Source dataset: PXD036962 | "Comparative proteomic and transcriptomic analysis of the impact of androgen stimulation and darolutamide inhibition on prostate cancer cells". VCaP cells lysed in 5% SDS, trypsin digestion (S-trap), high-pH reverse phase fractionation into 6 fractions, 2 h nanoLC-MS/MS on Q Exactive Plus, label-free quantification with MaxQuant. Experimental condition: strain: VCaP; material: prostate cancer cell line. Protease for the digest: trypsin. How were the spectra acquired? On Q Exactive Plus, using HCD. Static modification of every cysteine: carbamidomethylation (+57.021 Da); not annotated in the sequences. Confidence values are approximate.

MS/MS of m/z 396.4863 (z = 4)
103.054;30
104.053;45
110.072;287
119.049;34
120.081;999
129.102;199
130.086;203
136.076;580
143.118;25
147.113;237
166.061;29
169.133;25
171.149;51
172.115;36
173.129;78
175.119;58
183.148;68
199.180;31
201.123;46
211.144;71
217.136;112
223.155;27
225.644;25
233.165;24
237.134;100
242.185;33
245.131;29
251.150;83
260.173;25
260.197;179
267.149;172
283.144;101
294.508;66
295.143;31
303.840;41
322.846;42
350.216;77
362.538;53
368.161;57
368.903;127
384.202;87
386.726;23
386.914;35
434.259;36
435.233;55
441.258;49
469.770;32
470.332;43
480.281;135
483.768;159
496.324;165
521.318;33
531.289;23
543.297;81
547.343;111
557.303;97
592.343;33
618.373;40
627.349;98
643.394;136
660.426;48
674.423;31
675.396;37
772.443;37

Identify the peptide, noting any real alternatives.
1. PVRPPAPGHGFPLIK, secure, 99%

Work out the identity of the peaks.
| m/z | ion |
|---|---|
| 110.07 | Imm-H |
| 120.08 | Imm-F |
| 129.10 | y1-H2O |
| 130.09 | y1-NH3 |
| 147.11 | y1 |
| 169.13 | a2 |
| 183.15 | int PL-CO |
| 211.14 | int PL |
| 225.64 | b4++ |
| 242.19 | y2-H2O |
| 260.20 | y2 |
| 303.84 | b9+++ |
| 322.85 | b10+++ |
| 386.73 | b8++ |
| 470.33 | y4 |
| 483.77 | b10++ |
| 557.30 | b11++ |
| 618.37 | b6 |
| 674.42 | y6 |
| 772.44 | b8 |

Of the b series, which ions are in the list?
b4, b6, b8, b9, b10 and b11.